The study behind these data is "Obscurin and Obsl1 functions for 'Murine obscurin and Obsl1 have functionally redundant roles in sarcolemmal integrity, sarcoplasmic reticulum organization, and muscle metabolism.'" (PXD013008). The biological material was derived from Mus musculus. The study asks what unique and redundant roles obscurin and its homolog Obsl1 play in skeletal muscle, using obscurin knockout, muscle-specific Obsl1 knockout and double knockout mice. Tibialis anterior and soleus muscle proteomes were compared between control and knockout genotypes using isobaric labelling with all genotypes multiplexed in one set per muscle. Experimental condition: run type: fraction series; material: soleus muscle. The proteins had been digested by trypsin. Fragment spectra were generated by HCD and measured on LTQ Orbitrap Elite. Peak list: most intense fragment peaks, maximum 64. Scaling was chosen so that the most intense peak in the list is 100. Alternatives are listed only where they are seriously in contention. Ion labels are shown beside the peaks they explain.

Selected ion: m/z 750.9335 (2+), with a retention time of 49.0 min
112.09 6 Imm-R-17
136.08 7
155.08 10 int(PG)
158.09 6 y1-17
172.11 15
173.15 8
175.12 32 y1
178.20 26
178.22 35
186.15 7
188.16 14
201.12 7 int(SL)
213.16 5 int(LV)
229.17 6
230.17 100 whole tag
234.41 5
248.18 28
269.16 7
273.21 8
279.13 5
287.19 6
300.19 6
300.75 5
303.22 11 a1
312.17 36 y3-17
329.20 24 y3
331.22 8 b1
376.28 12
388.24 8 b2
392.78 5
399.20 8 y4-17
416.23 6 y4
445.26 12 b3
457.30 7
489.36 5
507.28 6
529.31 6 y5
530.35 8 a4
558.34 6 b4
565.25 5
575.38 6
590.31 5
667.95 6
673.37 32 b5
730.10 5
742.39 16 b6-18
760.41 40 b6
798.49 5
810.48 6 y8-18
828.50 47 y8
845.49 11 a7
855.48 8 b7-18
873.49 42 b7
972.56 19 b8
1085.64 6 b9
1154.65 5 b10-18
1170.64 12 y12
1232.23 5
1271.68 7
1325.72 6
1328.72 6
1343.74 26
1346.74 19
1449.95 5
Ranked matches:
  [+229.1629]-TGGLDSLVLSPGR (0.99)
Modifications: a TMT 6/10/11-plex tag on the N-terminus | Monoisotopic mass: 1499.8510 Da | Mass error: +0.9 ppm | Protein: Inactive ADP-ribosyltransferase ARH2 (Adprhl1, Q8BGK2) | Location: 39-51 | Species: Mus musculus